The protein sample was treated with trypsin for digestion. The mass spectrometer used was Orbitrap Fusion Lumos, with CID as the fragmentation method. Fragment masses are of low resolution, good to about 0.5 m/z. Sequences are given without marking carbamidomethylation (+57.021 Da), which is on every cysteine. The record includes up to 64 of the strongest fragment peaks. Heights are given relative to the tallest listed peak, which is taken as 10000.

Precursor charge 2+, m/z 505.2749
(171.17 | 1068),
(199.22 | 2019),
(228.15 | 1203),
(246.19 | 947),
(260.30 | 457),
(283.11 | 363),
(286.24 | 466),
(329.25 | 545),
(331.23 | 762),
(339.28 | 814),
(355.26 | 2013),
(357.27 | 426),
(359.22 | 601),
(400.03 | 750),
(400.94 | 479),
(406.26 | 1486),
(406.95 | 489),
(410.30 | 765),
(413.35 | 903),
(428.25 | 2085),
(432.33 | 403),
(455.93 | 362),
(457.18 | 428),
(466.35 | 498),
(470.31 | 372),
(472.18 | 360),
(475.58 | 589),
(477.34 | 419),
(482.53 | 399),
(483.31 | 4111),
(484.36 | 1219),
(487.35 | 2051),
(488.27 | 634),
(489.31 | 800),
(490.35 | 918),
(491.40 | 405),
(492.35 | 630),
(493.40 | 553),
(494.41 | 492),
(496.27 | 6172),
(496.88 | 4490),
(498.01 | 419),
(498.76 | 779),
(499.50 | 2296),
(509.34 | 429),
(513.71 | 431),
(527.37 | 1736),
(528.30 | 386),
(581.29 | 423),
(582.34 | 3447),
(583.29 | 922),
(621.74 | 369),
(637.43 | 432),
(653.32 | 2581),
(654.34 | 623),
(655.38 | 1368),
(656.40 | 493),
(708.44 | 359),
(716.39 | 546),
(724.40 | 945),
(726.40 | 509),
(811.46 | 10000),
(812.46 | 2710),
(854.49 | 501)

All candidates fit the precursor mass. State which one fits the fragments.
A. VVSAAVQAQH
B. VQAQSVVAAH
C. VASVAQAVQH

VVSAAVQAQH, labeled A.

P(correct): 99%
Annotated peaks: 171.17 -> a2, 199.22 -> b2, 286.24 -> b3, 329.25 -> a4, 339.28 -> b4-H2O, 355.26 -> y3, 357.27 -> b4, 406.26 -> y8 2+, 410.30 -> b5-H2O, 428.25 -> b5, 483.31 -> y4, 484.36 -> y4 isotope, 496.27 -> precursor-H2O 2+, 509.34 -> b6-H2O, 527.37 -> b6, 528.30 -> b6 isotope, 582.34 -> y5, 583.29 -> y5 isotope, 637.43 -> b7-H2O, 653.32 -> y6, 654.34 -> y6 isotope, 655.38 -> b7, 656.40 -> b7 isotope, 708.44 -> b8-H2O, 724.40 -> y7, 726.40 -> b8, 811.46 -> y8, 812.46 -> y8 isotope, 854.49 -> b9